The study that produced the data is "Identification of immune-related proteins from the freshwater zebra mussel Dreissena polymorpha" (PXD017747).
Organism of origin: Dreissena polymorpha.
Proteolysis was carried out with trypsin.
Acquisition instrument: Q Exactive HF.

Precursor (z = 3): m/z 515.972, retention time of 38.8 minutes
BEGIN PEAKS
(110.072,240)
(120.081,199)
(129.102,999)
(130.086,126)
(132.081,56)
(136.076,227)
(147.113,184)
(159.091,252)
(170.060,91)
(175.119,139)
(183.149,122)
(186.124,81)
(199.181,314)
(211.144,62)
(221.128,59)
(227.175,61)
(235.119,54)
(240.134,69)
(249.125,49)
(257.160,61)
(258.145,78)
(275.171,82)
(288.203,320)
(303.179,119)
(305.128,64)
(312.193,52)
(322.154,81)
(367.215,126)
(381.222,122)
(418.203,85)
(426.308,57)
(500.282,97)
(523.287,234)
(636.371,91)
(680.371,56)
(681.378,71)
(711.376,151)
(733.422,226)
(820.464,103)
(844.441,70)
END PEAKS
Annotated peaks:
ion	m/z
y1	147.113
y2	275.171
y4	523.287
y5	636.371
y6	733.422
y6++	367.215
y7	820.464
b2	227.175
b4	426.308
y1-H2O	129.102
y1-NH3	130.086
y2-H2O	257.160
y2-NH3	258.145
a2	199.181
int PIT	312.193
Imm-F	120.081
Likeliest peptide: LLKADGKSPITFQK (near certain)
Modified residues: none
Molecular formula: C71H120N18O20
Backbone bonds with an ion: 8 of 13
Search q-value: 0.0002
From protein: Calponin-homology (CH) domain-containing protein (DPMN_010357, A0A9D4S1G5)
Position in protein: 76-89
Species: Dreissena polymorpha
Order not shown by the fragments: K3-A4, D5-K7, T11-F12